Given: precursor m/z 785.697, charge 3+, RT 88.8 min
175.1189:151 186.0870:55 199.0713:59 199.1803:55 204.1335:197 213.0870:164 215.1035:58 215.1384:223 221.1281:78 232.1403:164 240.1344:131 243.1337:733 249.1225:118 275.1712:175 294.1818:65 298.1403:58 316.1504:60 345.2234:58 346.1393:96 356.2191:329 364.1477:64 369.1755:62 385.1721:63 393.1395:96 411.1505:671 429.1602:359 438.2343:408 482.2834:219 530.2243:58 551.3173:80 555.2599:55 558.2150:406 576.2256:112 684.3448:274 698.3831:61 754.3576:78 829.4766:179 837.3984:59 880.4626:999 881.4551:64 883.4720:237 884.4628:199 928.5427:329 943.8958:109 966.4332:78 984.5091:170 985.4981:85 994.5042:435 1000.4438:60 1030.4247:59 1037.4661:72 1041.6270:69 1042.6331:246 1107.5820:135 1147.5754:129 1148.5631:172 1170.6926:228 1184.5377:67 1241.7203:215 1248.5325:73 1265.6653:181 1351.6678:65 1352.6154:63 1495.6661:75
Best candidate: QSETFIANEGMYTGQFIYAGK 0.90
Formula: C106H155N25O34S
Theoretical neutral mass: 2354.0889 Da
Bond coverage: 8 of 20
Residues whose order the peaks leave open: Q1-M11, G14-Q15, G20-K21
Peak identities: 438.2343 y4; 429.1602 b4-17; 883.4720 y8; 204.1335 y2; 275.1712 y3; 984.5091 y9; 1147.5754 y10; 576.2256 b5-17; 551.3173 y5; 698.3831 y6; 199.0713 b2-17

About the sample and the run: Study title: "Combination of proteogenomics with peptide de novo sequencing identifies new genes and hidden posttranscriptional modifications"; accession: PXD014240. The biological source of the sample is Sordaria macrospora. The sample: strain: R19027 (wild type); genotype: wild type; genome: PRJNA391581; material: mycelium; time: 7 days; medium: BMM liquid medium; method: trypsin digestion, pH 8. Digested with trypsin.